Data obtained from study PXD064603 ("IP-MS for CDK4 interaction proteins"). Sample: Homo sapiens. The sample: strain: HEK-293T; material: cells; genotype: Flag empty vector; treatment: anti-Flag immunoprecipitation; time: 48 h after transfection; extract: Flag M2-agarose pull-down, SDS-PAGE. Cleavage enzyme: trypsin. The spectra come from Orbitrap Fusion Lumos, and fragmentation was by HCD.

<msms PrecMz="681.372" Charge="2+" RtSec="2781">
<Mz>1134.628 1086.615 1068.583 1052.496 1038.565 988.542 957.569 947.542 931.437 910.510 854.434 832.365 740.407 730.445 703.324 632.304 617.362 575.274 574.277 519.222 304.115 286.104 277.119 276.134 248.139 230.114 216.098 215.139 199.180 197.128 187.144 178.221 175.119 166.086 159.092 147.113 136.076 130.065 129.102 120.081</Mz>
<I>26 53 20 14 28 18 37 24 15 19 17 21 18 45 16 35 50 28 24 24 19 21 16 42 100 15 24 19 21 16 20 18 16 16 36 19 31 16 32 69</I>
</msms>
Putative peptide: (+57.02)-AFENLLGQALTK - 60%; another sequence or form - 40%
Observed mass: 1360.729 Da
Fragment matches:
- 120.081: immonium F
- 129.102: y1-H2O
- 147.113: y1
- 187.144: internal-LT-CO
- 197.128: internal-LT-H2O
- 215.139: internal-LT
- 248.139: a2
- 276.134: b2
- 277.119: internal-FE
- 519.222: b4
- 617.362: y6
- 632.304: b5
- 730.445: y7
- 957.569: y9
- 1086.615: y10